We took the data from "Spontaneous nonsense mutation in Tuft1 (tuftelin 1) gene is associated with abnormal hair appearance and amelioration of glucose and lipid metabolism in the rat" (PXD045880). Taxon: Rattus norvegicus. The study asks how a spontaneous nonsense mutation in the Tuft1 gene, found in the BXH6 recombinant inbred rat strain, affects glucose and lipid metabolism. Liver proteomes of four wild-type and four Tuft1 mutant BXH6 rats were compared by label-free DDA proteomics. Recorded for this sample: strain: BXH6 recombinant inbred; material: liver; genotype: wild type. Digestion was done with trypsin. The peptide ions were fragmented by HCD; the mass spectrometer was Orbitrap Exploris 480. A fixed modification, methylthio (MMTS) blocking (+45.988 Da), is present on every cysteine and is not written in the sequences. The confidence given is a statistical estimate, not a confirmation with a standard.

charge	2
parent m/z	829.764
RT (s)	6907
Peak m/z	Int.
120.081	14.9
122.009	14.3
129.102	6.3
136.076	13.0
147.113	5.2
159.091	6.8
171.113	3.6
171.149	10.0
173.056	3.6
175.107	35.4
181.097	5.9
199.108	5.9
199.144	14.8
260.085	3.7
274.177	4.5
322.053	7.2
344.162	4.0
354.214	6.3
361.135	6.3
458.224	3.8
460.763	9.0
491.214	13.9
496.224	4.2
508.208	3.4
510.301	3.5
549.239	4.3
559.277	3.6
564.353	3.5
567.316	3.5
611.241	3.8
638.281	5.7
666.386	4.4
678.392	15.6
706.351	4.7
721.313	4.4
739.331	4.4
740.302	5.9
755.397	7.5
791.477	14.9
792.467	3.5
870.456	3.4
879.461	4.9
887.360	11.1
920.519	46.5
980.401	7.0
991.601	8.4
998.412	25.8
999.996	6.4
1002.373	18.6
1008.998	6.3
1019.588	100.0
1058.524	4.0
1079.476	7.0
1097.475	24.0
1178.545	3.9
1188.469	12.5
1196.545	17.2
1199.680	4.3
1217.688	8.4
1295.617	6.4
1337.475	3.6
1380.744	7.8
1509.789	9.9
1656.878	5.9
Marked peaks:
y8	1002.373
imm. F	120.081
y9	1188.469
y7	887.360
b3	322.053
imm. W	159.091
y1-H2O	129.102
y6	740.302
y1	147.113
y4	496.224
y5	611.241
y10	1337.475
b2	173.056
Top hit: GDCCWDFEDTCVK
Reliability: probable, 90%
Chemical formula: C66H95N15O23S6
Backbone bonds with an ion: 9 of 12
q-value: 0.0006
Protein match: Ectonucleotide pyrophosphatase/phosphodiesterase family member 3 (Enpp3, P97675)
Location: 80-92
Residues the ladder does not order: G1-D2, T10-V12